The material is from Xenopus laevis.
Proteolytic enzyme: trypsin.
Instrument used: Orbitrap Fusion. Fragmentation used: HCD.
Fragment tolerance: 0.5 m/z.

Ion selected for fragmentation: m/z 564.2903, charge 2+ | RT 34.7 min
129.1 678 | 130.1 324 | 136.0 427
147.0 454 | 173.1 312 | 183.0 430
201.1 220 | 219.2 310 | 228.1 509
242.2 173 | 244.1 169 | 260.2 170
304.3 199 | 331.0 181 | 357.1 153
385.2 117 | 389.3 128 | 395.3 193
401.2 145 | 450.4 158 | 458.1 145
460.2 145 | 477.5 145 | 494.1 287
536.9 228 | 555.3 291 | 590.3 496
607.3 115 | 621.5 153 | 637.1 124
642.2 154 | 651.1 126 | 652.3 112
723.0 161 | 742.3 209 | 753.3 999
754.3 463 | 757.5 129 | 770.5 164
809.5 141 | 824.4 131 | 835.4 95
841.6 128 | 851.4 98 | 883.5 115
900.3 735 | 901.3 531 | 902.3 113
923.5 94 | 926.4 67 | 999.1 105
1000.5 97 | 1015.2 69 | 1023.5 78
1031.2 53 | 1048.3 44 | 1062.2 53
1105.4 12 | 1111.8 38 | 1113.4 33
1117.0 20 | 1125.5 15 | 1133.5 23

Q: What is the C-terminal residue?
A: Lysine, K.

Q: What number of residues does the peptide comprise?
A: 10 amino acid residues.

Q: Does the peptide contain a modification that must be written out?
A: No, there is none to report.

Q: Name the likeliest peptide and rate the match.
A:
* GAVFYSNELK (confident)

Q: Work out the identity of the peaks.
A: 129.1 -> b2 | 136.0 -> imm Y | 147.0 -> y1 | 228.1 -> b3 | 242.2 -> y2-H2O | 260.2 -> y2 | 357.1 -> b4-H2O | 389.3 -> y3 | 555.3 -> precursor-H2O 2+ | 590.3 -> y5 | 607.3 -> b6-H2O | 753.3 -> y6 | 754.3 -> y6 isotope | 851.4 -> b8-NH3 | 900.3 -> y7 | 901.3 -> y7 isotope

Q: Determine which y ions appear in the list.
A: y1, y2, y3, y5, y6 and y7.

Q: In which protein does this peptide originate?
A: Saccharopine dehydrogenase-like oxidoreductase (sccpdh.S, Q6GND9), residues 233 to 242 (other genes whose proteins hold it: 1).